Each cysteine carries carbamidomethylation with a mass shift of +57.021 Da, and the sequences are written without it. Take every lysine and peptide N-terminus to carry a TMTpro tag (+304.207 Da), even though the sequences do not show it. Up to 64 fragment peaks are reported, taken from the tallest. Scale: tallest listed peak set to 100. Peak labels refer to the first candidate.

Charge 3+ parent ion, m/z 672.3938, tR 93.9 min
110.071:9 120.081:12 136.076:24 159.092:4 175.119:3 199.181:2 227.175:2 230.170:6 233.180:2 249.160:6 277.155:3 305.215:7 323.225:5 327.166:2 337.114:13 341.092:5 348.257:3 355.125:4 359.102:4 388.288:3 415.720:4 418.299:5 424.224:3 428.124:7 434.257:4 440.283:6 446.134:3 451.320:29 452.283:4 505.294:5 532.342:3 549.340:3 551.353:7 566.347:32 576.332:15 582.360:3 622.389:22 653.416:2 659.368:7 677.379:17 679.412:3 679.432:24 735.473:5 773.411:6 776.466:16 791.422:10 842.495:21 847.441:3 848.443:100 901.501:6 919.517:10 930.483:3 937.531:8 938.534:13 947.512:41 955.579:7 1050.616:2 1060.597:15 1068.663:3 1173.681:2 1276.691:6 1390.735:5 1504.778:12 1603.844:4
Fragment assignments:
m/z 451.320: y1 +K
m/z 566.347: y2 +D
m/z 679.432: y3 +L
m/z 842.495: y4 +Y
m/z 955.579: y5 +L
m/z 1068.663: y6 +L
m/z 434.257: b1 +E
m/z 505.294: b2 +A
m/z 576.332: b3 +A
m/z 677.379: b4 +T
m/z 791.422: b5 +N
m/z 848.443: b6 +G
m/z 947.512: b7 +V
m/z 1060.597: b8 +L
m/z 1173.681: b9 +L
m/z 659.368: b4-H2O
m/z 773.411: b5-H2O
m/z 930.483: b7-NH3
m/z 919.517: a7
m/z 199.181: int(LL-CO)
m/z 227.175: int(LL)
m/z 249.160: int(LY-CO)
m/z 277.155: int(LY)
m/z 136.076: immonium Y
m/z 305.215: tag ion
Peptide: EAATNGVLLYLDK, probability 0.99
Elemental formula: C79[13C]14H153N17[15N]4O27
Monoisotopic mass: 2014.1596 Da
Mass error: -0.0 ppm
Matched intensity: 63%
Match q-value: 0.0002
Precursor neutral mass: 2014.160 Da
Order not fixed by the main ion series: none

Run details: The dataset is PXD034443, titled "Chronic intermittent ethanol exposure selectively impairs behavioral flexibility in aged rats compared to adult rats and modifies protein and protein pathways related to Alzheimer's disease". The analysed material came from Rattus norvegicus. Conditions of this sample: material: hippocampus; time: young adult (8 weeks old at start); tmt mix: ethanol gavage and water gavage rats; fraction: 5. Cleaved with trypsin. Source instrument: Q Exactive HF.